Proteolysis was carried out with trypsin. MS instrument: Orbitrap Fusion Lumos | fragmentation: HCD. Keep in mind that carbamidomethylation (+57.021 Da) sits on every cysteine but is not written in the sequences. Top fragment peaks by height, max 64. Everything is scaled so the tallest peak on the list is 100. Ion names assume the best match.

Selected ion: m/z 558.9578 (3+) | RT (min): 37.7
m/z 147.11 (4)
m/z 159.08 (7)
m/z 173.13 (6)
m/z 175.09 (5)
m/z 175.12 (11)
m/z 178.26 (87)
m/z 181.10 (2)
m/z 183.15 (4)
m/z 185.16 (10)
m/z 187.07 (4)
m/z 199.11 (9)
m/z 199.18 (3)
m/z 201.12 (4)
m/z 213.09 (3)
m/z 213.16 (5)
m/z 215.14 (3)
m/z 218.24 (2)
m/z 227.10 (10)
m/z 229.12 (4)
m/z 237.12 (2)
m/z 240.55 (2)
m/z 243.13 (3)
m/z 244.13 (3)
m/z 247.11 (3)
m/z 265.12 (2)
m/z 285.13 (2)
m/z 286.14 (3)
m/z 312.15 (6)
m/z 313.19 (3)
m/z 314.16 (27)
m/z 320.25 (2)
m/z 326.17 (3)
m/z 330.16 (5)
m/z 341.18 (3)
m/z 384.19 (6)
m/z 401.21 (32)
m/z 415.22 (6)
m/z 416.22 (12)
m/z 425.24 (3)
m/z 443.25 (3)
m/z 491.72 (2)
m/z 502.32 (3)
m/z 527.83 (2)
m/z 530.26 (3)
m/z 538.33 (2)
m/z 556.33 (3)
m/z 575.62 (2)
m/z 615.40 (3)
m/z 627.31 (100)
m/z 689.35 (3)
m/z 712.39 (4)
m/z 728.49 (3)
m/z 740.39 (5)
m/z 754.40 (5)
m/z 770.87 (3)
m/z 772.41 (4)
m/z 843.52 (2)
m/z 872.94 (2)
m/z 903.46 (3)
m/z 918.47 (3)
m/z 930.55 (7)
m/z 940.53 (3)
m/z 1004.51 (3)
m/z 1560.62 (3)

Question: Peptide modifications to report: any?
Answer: No modification to report.

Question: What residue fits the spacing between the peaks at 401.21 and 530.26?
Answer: Gap of 129.05 observed, consistent with residue mass 129.04 for glutamate (E).

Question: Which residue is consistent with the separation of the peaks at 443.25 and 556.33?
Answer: Taking the difference yields 113.08, in agreement with leucine or isoleucine (L/I), residue mass 113.08.

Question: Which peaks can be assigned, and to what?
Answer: y5 at 627.31, y3 at 401.21, y5^2+ at 314.16, y1 at 175.12, a2 at 185.16, int PE at 227.10, int PE-CO at 199.11, y3-NH3 at 384.19, int VET-H2O at 312.15, y6 at 740.39, b7-H2O at 754.40, b2 at 213.16, int VET at 330.16, int VE at 229.12, int VE-CO at 201.12, b7 at 772.41, y7 at 903.46, y4 at 530.26, b4 at 443.25, b4-H2O at 425.24, int TY-H2O at 247.11, int TL at 215.14, b5 at 556.33, y8 at 1004.51, int TY at 265.12, int TY-CO at 237.12

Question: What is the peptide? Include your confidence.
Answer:
1. LVETLDTYIPEPER: 0.99

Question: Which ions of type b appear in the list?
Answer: b2, b4, b5 and b7.

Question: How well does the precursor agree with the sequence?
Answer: Against the calculated m/z of 558.9577, the error is +0.2 ppm.